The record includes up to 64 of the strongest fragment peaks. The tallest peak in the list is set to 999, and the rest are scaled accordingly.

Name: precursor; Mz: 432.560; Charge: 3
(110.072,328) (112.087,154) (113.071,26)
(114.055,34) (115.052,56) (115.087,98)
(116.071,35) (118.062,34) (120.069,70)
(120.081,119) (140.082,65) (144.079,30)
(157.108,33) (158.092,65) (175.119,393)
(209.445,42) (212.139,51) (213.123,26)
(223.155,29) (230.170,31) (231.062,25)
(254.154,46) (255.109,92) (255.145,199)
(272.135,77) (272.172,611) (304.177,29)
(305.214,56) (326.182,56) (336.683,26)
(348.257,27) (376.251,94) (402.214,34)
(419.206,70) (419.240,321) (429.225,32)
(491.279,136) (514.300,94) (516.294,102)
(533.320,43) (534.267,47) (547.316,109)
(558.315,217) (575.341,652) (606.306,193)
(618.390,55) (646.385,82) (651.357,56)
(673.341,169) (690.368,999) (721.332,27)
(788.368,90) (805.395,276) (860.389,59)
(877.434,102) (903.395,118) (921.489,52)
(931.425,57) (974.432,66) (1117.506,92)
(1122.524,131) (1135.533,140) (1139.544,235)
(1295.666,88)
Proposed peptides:
  [+304.2071]-ADDDRFPR, confident
PTMs: a TMTpro tag on the N-terminus; Molecular formula: C49[13C]7H87N15[15N]2O18; Bond coverage: 7 of 7; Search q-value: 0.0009; Protein's organism: Homo sapiens; Order not fixed by the main ion series: none
Ion assignments:
- 112.087: R-NH3 immonium
- 120.081: F immonium
- 157.108: y1-H2O
- 158.092: y1-NH3
- 175.119: y1
- 231.062: internal DD
- 255.145: y2-NH3
- 272.135: internal DR
- 272.172: y2
- 304.177: internal RF
- 305.214: cleaved tag
- 336.683: y5-H2O 2+
- 348.257: a1
- 376.251: b1
- 402.214: y3-NH3
- 419.206: internal DRF
- 419.240: y3
- 491.279: b2
- 558.315: y4-NH3
- 575.341: y4
- 606.306: b3
- 673.341: y5-NH3
- 690.368: y5
- 721.332: b4
- 788.368: y6-NH3
- 805.395: y6
- 877.434: b5
- 903.395: y7-NH3
- 1295.666: precursor

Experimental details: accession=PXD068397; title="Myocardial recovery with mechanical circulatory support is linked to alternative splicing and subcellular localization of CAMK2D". organism=Homo sapiens. The digesting enzyme was trypsin. Spectra from Q Exactive HF-X. Processing: isotope clusters collapsed and converted to charge 1; other peaks left as measured.